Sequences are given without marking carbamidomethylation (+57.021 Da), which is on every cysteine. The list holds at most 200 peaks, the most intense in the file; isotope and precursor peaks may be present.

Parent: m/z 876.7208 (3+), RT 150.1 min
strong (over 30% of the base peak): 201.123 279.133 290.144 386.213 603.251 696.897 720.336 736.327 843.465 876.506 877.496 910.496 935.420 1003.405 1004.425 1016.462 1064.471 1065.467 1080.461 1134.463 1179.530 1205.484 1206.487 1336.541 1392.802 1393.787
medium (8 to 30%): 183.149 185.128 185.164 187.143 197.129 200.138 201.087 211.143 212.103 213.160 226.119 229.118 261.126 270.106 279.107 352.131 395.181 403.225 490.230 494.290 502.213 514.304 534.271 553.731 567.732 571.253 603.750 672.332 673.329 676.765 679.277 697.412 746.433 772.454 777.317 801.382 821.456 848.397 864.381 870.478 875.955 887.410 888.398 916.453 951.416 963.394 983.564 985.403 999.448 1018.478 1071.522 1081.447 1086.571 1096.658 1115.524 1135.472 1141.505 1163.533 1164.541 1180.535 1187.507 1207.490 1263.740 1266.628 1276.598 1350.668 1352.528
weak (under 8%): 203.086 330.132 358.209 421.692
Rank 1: ELHDM(+15.99)FVDMAM(+15.99)LVESQGEMIDR (prob. 0.95)
PTMs: oxidation on M5 and oxidation on M11
Molecular formula: C109H174N28O39S4
Calculated mass: 2627.1376 Da
Explained intensity: 36%
Bonds covered: 13 of 21
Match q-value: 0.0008
From protein: Syntaxin-1B (Stx1b, P61264)
Protein positions: 210-231
Species: Mus musculus
Ion assignments: y_2 at 290.144, y_3 at 403.225, b_8++ at 502.213, y_4 at 534.271, b_9++ at 567.732, b_10++ at 603.251, b_10++ 13C at 603.750, b_11++ at 676.765, y_6 at 720.336, y_7 at 848.397, b_7 at 888.398, y_8 at 935.420, b_8-H2O at 985.403, b_8 at 1003.405, y_9 at 1064.471, y_9 13C at 1065.467, b_9 at 1134.463, b_9 13C at 1135.472, y_10 at 1163.533, y_10 13C at 1164.541, b_10-H2O at 1187.507, b_10 at 1205.484, b_10 13C at 1206.487, b_10 13C2 at 1207.490, y_11 at 1276.598, b_11 at 1352.528

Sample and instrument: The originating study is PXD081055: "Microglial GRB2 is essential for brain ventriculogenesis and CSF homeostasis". The analysed material came from Mus musculus. Sample details: material: whole brain; genotype: wild type (Grb2 fl/fl control). Protease for the digest: trypsin. Instrument used: Q Exactive Plus. Fragmentation used: HCD.